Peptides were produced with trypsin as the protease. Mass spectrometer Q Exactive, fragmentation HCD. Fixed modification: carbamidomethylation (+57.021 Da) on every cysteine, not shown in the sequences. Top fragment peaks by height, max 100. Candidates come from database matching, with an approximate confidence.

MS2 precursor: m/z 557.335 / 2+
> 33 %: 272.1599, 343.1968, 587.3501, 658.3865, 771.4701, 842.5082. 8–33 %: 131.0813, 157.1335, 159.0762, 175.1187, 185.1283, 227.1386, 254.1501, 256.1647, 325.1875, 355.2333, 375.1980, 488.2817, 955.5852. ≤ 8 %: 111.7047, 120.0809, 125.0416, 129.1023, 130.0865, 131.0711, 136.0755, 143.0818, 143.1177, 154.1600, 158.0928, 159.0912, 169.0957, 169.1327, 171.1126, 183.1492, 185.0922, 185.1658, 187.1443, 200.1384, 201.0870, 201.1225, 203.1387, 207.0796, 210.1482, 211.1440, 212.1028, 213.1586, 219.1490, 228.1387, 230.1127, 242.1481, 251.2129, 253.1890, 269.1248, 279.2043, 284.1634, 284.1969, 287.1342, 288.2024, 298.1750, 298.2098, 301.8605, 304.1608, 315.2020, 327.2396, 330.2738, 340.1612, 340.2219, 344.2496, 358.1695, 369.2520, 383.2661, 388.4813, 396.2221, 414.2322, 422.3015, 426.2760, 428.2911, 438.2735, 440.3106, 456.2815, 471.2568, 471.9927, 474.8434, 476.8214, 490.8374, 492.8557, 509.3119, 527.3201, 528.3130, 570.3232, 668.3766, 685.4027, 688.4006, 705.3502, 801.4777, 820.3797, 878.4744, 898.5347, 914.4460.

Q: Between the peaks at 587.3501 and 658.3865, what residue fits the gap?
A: The gap amounts to 71.0364; the matching residue is alanine (A) at residue mass 71.0371.

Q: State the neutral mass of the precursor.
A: The expression (m/z − 1.00728) × 2 evaluates to 1112.655 Da.

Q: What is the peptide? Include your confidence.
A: SALAIAVLAER - 0.99

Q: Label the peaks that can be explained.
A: y_1+ at 175.1187; y_2+ at 304.1608; y_3+ at 375.1980; y_4+ at 488.2817; y_5+ at 587.3501; y_6+ at 658.3865; y_7+ at 771.4701; y_8+ at 842.5082; y_9+ at 955.5852; b_2+ at 159.0762; b_3+ at 272.1599; b_4+ at 343.1968; b_5+ at 456.2815; b_6+ at 527.3201; y_1-NH3+ at 158.0928; y_2-NH3+ at 287.1342; y_3-NH3+ at 358.1695; y_4-NH3+ at 471.2568; y_5-NH3+ at 570.3232; b_3-H2O+ at 254.1501; b_4-H2O+ at 325.1875; b_5-H2O+ at 438.2735; b_6-H2O+ at 509.3119; a_2+ at 131.0813; a_4+ at 315.2020; internal AV-CO at 143.1177; internal AL-CO at 157.1335; internal AV at 171.1126; internal AL at 185.1283; internal VL-CO at 185.1658; internal AE at 201.0870; internal VL at 213.1586; internal ALA at 256.1647; internal IAV at 284.1969; internal LAI at 298.2098; internal AIAV at 355.2333; internal ALAI at 369.2520

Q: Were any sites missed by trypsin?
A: No.

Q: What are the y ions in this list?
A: y1, y2, y3, y4, y5, y6, y7, y8 and y9.